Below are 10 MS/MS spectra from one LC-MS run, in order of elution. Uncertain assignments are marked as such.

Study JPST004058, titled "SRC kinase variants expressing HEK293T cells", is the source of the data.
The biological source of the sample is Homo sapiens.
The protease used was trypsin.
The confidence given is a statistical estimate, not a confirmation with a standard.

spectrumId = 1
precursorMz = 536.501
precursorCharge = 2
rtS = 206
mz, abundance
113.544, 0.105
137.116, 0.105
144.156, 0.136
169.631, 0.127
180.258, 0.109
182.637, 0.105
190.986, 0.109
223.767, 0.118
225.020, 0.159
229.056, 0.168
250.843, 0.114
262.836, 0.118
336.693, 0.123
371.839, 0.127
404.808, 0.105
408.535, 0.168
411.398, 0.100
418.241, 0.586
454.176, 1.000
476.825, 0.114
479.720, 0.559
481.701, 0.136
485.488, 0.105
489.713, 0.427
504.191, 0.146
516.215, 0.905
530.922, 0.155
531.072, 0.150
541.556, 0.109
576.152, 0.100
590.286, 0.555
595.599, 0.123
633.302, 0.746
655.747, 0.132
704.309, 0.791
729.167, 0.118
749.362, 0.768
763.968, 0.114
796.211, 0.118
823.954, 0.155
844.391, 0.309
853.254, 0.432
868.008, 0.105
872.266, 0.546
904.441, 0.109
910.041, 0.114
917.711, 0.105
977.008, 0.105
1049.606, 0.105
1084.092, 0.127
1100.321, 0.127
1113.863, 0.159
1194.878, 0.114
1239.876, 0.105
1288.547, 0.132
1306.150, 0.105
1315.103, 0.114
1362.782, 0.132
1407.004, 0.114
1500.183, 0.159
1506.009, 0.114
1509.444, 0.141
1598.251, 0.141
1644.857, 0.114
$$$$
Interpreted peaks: no ion series assigned
Proposed peptides: unidentified

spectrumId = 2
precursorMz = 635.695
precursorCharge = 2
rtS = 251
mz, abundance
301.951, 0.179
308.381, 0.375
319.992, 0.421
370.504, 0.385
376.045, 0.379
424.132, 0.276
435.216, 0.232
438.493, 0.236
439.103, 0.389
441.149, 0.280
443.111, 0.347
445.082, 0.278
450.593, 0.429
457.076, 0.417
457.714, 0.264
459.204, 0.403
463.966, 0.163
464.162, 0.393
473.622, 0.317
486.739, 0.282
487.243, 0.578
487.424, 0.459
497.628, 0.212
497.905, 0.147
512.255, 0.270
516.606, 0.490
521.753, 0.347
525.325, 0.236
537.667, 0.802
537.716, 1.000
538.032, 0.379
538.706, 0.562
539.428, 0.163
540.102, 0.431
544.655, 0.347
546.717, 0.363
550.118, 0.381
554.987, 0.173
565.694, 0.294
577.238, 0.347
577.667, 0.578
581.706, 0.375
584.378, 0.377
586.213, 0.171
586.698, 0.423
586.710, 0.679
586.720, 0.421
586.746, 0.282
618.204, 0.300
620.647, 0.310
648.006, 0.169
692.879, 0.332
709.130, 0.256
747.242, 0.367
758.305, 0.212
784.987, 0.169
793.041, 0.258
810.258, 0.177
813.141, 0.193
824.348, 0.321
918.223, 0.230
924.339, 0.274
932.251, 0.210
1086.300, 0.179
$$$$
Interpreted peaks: no ion series assigned
Proposed peptides: unknown

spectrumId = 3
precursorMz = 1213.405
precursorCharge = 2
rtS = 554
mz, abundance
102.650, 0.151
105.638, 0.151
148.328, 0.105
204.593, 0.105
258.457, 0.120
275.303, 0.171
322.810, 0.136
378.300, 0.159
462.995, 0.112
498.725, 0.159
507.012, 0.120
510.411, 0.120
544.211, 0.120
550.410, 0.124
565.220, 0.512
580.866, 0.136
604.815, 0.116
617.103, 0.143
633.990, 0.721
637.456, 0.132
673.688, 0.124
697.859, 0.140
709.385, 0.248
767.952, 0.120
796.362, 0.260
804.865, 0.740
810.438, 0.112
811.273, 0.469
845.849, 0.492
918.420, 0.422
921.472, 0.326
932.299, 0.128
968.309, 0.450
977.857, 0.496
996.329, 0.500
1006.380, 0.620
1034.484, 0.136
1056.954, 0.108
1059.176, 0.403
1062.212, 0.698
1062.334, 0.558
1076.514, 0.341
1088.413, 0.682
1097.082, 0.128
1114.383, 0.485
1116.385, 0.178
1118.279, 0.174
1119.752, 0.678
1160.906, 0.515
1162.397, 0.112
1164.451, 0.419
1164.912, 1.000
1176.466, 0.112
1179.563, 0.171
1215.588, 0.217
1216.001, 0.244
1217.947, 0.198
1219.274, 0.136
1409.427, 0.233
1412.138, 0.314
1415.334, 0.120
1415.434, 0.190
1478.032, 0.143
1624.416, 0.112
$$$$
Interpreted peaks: no ion series assigned
Proposed peptides: unidentified

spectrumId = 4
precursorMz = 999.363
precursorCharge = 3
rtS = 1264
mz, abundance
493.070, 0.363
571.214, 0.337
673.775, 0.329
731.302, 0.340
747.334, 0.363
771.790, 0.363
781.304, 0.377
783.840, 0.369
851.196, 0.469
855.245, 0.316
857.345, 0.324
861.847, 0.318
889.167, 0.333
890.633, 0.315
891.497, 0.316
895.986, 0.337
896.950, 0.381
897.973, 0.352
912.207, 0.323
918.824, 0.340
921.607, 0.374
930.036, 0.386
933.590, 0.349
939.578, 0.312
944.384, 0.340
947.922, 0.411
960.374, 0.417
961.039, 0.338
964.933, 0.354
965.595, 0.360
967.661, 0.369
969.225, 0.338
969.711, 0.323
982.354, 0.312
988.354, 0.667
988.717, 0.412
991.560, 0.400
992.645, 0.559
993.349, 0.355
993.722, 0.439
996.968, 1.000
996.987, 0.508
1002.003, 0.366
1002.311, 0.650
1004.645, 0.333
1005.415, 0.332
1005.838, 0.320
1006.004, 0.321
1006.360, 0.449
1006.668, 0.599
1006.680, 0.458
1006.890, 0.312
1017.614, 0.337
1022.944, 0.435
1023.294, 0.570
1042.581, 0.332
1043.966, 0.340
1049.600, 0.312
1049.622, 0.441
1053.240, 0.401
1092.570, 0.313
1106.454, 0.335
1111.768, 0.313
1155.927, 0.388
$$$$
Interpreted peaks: no ion series assigned
Proposed peptides: no confident match

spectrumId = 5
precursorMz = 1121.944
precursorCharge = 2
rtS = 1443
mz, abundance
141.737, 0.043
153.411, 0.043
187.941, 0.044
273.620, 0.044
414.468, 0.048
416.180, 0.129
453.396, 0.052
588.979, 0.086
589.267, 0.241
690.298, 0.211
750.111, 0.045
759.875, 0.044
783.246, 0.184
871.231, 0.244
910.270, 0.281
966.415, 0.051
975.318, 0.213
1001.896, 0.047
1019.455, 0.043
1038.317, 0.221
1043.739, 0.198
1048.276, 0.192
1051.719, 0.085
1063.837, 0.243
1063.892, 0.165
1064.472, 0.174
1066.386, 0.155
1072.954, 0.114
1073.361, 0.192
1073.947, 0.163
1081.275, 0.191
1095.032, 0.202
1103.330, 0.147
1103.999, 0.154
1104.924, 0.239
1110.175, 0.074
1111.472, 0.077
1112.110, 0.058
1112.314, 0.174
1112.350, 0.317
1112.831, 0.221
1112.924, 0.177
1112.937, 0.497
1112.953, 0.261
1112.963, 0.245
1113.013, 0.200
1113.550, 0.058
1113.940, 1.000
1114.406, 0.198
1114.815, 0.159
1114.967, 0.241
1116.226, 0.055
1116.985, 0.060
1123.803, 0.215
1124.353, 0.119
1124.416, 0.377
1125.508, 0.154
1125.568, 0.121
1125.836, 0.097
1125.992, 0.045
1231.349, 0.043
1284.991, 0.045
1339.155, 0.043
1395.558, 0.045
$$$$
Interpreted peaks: no ion series assigned
Proposed peptides: no peptide assigned

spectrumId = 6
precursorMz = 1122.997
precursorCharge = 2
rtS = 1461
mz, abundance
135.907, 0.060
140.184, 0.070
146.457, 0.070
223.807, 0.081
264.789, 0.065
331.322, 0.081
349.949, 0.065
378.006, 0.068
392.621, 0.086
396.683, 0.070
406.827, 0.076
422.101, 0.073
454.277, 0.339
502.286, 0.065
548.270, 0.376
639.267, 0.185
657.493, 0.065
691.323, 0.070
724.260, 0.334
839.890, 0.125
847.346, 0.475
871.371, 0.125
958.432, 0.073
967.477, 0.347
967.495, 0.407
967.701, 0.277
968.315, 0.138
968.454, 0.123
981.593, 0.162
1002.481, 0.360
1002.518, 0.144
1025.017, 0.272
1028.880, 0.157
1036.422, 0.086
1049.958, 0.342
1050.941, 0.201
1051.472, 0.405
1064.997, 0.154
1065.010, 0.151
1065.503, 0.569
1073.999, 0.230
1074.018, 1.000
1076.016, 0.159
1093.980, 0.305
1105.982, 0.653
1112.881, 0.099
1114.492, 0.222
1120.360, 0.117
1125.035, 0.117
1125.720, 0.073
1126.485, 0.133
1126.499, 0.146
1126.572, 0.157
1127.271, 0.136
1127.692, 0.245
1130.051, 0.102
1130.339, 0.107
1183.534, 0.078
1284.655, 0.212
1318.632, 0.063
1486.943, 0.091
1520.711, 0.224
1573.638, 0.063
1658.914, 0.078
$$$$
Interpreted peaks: no ion series assigned
Proposed peptides: no confident match

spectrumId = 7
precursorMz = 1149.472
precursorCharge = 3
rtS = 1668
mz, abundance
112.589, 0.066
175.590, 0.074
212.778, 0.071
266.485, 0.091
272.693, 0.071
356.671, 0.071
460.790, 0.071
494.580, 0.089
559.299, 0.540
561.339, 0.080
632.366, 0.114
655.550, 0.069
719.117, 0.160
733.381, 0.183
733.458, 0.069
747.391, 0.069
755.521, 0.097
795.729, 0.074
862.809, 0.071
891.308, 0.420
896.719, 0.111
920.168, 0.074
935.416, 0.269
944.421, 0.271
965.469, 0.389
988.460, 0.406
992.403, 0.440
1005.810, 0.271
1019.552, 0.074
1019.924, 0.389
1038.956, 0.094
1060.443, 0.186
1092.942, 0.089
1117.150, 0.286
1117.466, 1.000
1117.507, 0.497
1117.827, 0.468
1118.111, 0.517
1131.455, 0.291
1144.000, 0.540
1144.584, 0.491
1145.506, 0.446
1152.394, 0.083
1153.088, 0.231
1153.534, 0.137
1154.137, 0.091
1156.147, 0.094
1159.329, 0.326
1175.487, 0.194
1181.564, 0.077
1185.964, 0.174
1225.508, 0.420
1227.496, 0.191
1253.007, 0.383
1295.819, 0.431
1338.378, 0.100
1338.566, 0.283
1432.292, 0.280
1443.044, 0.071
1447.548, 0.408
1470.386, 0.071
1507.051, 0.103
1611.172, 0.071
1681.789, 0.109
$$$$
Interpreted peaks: no ion series assigned
Proposed peptides: no peptide assigned

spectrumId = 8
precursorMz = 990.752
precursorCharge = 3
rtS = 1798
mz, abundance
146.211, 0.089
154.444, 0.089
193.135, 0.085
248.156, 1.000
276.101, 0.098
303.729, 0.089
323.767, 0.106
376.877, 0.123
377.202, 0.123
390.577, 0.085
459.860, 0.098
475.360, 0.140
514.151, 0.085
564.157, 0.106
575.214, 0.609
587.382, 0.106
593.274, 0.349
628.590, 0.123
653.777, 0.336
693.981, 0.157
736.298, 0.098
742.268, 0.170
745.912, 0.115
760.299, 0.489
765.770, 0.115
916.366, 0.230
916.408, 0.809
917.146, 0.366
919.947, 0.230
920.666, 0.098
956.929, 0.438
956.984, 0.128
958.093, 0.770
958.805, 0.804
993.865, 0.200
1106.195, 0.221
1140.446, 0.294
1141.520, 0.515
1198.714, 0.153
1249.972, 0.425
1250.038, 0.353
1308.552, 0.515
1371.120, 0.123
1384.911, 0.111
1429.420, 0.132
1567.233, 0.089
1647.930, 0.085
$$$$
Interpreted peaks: no ion series assigned
Proposed peptides: no reliable match

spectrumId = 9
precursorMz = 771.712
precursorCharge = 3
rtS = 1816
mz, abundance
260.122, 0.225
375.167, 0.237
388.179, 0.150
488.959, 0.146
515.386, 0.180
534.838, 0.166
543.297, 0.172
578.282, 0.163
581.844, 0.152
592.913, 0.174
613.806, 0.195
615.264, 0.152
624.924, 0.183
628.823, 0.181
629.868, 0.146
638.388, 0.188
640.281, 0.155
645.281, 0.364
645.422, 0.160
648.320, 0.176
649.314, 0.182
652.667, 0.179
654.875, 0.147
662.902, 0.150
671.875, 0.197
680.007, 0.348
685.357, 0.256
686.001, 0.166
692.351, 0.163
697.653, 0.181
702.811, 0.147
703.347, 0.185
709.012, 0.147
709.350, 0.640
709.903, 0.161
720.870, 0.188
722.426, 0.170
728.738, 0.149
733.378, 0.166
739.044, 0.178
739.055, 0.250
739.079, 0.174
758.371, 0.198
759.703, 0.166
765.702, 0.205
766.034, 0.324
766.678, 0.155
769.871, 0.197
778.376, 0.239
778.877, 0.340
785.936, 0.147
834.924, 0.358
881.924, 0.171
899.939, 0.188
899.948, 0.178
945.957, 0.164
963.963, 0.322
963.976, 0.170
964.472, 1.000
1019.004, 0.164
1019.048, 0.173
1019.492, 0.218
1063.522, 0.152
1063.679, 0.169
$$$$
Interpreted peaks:
m/z 766.034: p-NH3(3+)
m/z 260.122: y(4)(2+)
m/z 1019.492: y(17)-H2O(2+)
m/z 765.702: p-H2O(3+)
m/z 963.976: y(16)(2+)
m/z 686.001: y(17)(3+)
m/z 578.282: b(11)(2+)
Proposed peptides:
1. AGEETLKNSQPPWDQIQEDK | 0.35

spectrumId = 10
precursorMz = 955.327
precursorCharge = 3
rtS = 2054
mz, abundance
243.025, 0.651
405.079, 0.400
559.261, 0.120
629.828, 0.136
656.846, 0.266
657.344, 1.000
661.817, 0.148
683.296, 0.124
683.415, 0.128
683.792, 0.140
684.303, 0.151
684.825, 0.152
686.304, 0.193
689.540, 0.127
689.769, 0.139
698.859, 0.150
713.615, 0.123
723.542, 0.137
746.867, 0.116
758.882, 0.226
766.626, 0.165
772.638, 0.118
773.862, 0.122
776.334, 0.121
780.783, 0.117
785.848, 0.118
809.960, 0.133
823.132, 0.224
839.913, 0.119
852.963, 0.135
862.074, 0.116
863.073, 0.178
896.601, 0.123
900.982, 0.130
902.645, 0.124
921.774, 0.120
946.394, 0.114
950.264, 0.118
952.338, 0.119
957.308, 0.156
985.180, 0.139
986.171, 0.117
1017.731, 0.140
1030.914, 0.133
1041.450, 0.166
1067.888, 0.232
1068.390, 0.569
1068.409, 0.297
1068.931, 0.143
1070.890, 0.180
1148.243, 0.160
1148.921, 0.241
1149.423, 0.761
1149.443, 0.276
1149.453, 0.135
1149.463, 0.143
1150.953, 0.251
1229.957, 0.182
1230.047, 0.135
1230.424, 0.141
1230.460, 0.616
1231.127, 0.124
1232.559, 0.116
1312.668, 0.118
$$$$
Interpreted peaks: no ion series assigned
Proposed peptides: no peptide assigned